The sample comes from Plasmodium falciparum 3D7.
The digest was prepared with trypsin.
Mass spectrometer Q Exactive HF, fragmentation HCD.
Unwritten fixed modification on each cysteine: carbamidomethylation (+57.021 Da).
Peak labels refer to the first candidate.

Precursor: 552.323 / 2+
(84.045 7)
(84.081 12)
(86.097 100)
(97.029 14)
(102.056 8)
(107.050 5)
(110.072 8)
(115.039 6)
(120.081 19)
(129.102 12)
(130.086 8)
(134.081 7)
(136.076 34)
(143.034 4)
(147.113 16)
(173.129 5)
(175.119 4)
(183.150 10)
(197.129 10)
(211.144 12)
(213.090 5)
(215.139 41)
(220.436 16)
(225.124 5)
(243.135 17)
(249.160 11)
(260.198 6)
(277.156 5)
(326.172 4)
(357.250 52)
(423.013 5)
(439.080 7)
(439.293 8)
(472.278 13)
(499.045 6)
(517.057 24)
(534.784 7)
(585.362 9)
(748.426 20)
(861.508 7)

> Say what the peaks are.
m/z 147.11: y1 +K
m/z 260.20: y2 +L
m/z 357.25: y3 +P
m/z 472.28: y4 +D
m/z 585.36: y5 +I
m/z 748.43: y6 +Y
m/z 861.51: y7 +I
m/z 243.14: b2 +EL
m/z 129.10: y1-H2O
m/z 130.09: y1-NH3
m/z 225.12: b2-H2O
m/z 102.06: a1
m/z 215.14: a2
m/z 183.15: int. PL-CO
m/z 211.14: int. PL
m/z 213.09: int. DP
m/z 249.16: int. IY-CO
m/z 277.16: int. IY
m/z 326.17: int. IDP
m/z 84.05: imm. E-H2O
m/z 84.08: imm. K-NH3
m/z 86.10: imm. L/I
m/z 136.08: imm. Y

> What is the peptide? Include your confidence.
ELIYIDPLK (prob. 99%)

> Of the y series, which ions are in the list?
y1, y2, y3, y4, y5, y6 and y7.